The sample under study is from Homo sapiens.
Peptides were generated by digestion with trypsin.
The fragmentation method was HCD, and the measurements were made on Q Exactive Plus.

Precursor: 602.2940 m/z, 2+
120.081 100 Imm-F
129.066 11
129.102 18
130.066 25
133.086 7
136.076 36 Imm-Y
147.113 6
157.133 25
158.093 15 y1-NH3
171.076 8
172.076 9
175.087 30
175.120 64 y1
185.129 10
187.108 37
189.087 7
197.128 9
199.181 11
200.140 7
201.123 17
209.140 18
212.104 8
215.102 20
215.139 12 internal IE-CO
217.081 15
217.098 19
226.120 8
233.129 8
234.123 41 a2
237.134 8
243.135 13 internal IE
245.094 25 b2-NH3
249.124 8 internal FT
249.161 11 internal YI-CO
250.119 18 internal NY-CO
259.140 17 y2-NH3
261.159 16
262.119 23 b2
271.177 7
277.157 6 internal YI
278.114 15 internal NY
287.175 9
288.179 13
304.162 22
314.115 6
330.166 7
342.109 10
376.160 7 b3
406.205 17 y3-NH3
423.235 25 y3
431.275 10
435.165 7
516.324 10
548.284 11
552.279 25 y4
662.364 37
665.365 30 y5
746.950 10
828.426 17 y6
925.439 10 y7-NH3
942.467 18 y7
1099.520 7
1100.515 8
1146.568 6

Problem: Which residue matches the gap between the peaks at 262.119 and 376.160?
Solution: The spacing of 114.041 matches asparagine (N), whose residue mass is 114.043.

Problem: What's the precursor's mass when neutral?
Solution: 1202.573 Da, the result of (m/z minus 1.00728) times 2.

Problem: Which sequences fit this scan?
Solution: {"NFNYIEFTR": "99%"}